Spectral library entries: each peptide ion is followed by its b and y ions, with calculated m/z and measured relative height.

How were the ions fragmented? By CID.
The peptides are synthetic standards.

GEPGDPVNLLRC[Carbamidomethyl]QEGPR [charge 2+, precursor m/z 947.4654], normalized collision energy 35
  329.193 3 (y3)
  719.883 100 (y12^2)
  746.325 1 (y6)
  854.433 26 (y15^2)
  902.426 1 (y7)
  1565.738 3 (b14)

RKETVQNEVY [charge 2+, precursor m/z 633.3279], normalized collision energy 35
  281.150 3 (y2)
  285.203 2 (b2)
  371.714 2 (b6^2)
  414.246 4 (b3)
  428.735 2 (b7^2)
  493.257 21 (b8^2)
  515.294 2 (b4)
  524.235 4 (y4)
  542.791 100 (b9^2)
  555.277 2 (y9^2)
  614.362 13 (b5)
  652.294 2 (y5)
  742.421 12 (b6)
  856.464 2 (b7)
  985.506 8 (b8)
  1084.575 3 (b9)

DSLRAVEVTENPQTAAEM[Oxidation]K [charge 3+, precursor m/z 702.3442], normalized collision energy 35
  272.148 1 (b5^2)
  283.136 3 (y5^2)
  294.148 18 (y2)
  316.150 1 (b3)
  321.682 1 (b6^2)
  386.203 7 (b7^2)
  397.689 1 (y7^2)
  423.191 30 (y3)
  435.738 13 (b8^2)
  446.216 100 (y8^2)
  472.251 4 (b4)
  486.261 19 (b9^2)
  494.228 94 (y4)
  503.237 39 (y9^2)
  543.289 18 (b5)
  550.783 27 (b10^2)
  565.265 28 (y5)
  567.758 19 (y10^2)
  607.804 40 (b11^2)
  618.282 31 (y11^2)
  642.357 27 (b6)
  656.331 28 (b12^2)
  666.313 55 (y6)
  667.816 39 (y12^2)
  720.360 15 (b13^2)
  732.338 13 (y13^2)
  770.884 18 (b14^2)
  771.400 43 (b7)
  781.872 4 (y14^2)
  794.371 12 (y7)
  806.402 61 (b15^2)
  817.391 3 (y15^2)
  841.921 21 (b16^2)
  870.468 66 (b8)
  891.424 87 (y8)
  895.441 4 (y16^2)
  906.442 19 (b17^2)
  971.516 45 (b9)
  979.960 18 (b18^2)
  995.499 3 (y18^2)
  1005.467 45 (y9)
  1100.558 33 (b10)
  1134.510 7 (y10)
  1214.601 39 (b11)
  1235.557 7 (y11)

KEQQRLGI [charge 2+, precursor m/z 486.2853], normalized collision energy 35
  189.123 4 (y2)
  258.145 8 (b2)
  293.687 2 (y5^2)
  302.207 9 (y3)
  335.685 5 (b5^2)
  357.716 5 (y6^2)
  386.203 5 (b3)
  392.227 19 (b6^2)
  420.738 25 (b7^2)
  422.238 12 (y7^2)
  458.309 19 (y4)
  586.367 29 (y5)
  670.363 5 (b5)
  714.426 77 (y6)
  783.447 1 (b6)
  840.469 2 (b7)
  843.468 100 (y7)

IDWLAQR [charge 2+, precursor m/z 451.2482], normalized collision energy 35
  175.119 100 (y1)
  229.118 20 (b2)
  303.178 9 (y2)
  337.193 16 (y5^2)
  374.215 33 (y3)
  394.706 6 (y6^2)
  415.198 23 (b3)
  487.299 18 (y4)
  528.282 12 (b4)
  599.319 5 (b5)
  673.378 43 (y5)
  727.377 3 (b6)
  788.405 7 (y6)

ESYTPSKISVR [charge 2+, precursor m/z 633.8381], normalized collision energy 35
  217.082 1 (b2)
  274.187 3 (y2)
  301.703 1 (y5^2)
  361.219 11 (y3)
  380.145 2 (b3)
  393.745 19 (y7^2)
  444.269 14 (y8^2)
  474.303 12 (y4)
  481.193 4 (b4)
  525.801 15 (y9^2)
  546.782 2 (b10^2)
  569.317 19 (y10^2)
  602.398 18 (y5)
  689.430 7 (y6)
  786.483 100 (y7)
  887.531 13 (y8)
  906.457 2 (b8)
  1050.594 4 (y9)
  1092.557 2 (b10)

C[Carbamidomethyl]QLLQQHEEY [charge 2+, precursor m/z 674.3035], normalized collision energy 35
  289.096 19 (b2)
  402.181 30 (b3)
  417.175 1 (y6^2)
  440.166 1 (y3)
  454.724 1 (b7^2)
  473.717 1 (y7^2)
  515.265 16 (b4)
  519.245 10 (b8^2)
  530.259 1 (y8^2)
  577.225 12 (y4)
  583.767 100 (b9^2)
  594.288 3 (y9^2)
  643.323 12 (b5)
  705.284 9 (y5)
  771.382 4 (b6)
  833.342 24 (y6)
  908.441 4 (b7)
  946.427 24 (y7)
  1037.483 6 (b8)
  1059.510 20 (y8)
  1166.526 3 (b9)

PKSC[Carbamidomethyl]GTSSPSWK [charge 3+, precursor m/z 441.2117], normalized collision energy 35
  147.113 4 (y1)
  226.155 6 (b2)
  259.142 43 (y4^2)
  302.658 17 (y5^2)
  313.187 4 (b3)
  316.147 11 (b6^2)
  333.192 6 (y2)
  346.174 9 (y6^2)
  359.663 9 (b7^2)
  396.698 6 (y7^2)
  403.179 15 (b8^2)
  420.224 32 (y3)
  473.218 4 (b4)
  517.277 100 (y4)
  530.239 4 (b5)
  548.740 4 (y10^2)
  588.261 4 (b11^2)
  604.309 40 (y5)
  612.788 11 (y11^2)
  631.287 15 (b6)
  691.341 51 (y6)
  718.319 6 (b7)
  805.351 9 (b8)
  849.410 2 (y8)